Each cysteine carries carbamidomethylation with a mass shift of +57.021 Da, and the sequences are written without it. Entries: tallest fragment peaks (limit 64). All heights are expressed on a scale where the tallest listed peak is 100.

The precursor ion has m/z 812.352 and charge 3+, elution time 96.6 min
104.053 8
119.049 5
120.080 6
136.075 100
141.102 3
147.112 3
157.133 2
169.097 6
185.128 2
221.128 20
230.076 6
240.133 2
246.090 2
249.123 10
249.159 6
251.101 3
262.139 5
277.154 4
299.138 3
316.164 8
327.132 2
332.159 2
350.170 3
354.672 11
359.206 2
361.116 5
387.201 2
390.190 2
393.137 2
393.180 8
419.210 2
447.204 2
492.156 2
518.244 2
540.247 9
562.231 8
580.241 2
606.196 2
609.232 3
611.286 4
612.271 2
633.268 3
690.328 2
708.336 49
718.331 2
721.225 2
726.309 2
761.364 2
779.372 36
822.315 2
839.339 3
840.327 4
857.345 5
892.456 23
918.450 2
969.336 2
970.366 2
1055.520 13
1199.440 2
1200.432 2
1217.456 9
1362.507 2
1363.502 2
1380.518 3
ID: TFTFDNMMNDYYIAPAFMDK
Match confidence: 99%
Modifications: none
Intensity explained: 92%
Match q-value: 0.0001
Order not fixed by the main ion series: T1-F2, F4-N6, M8-D10
Annotated peaks:
104.053 8 immonium M
119.049 5 ?
120.080 6 immonium F
136.075 100 immonium Y
141.102 3 int(AP-CO)
147.112 3 y1
157.133 2 int(IA-CO)
169.097 6 int(AP)
185.128 2 int(IA)
221.128 20 a2
230.076 6 int(DN)
240.133 2 int(APA)
246.090 2 int(NM)
249.123 10 b2
249.159 6 int(YI-CO)
251.101 3 ?
262.139 5 y2
277.154 4 int(YI)
299.138 3 int(YY-CO)
316.164 8 int(PAF)
327.132 2 int(YY)
332.159 2 b3-H2O
350.170 3 b3
354.672 11 y6^2
359.206 2 ?
361.116 5 int(DNM)
387.201 2 int(APAF)
390.190 2 y7^2
393.137 2 int(NDY)
393.180 8 y3
419.210 2 ?
447.204 2 int(PAFM)
492.156 2 int(DNMM)
518.244 2 ?
540.247 9 y4
562.231 8 int(PAFMD)
580.241 2 ?
606.196 2 ?
609.232 3 ?
611.286 4 y5
612.271 2 ?
633.268 3 ?
690.328 2 y6-H2O
708.336 49 y6
718.331 2 ?
721.225 2 ?
726.309 2 b6
761.364 2 y7-H2O
779.372 36 y7
822.315 2 ?
839.339 3 b7-H2O
840.327 4 b7-NH3
857.345 5 b7
892.456 23 y8
918.450 2 ?
969.336 2 ?
970.366 2 ?
1055.520 13 y9
1199.440 2 b10-H2O
1200.432 2 b10-NH3
1217.456 9 b10
1362.507 2 b11-H2O
1363.502 2 b11-NH3
1380.518 3 b11

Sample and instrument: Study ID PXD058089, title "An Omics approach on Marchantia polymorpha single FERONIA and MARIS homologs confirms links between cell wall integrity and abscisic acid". The specimen is from Marchantia polymorpha. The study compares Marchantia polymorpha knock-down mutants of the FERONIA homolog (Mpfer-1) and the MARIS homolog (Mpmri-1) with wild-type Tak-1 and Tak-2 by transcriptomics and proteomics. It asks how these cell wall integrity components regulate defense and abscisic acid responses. Recorded for this sample: run type: fraction series; material: thallus with rhizoids; pooled conditions: Tak-1, Tak-2, Mpfer-1, Mpmri-1; extract: strong cation exchange fractionation; fraction: SCX fraction 7. The digestion used trypsin. Fragmentation: HCD; instrument: Q Exactive Plus.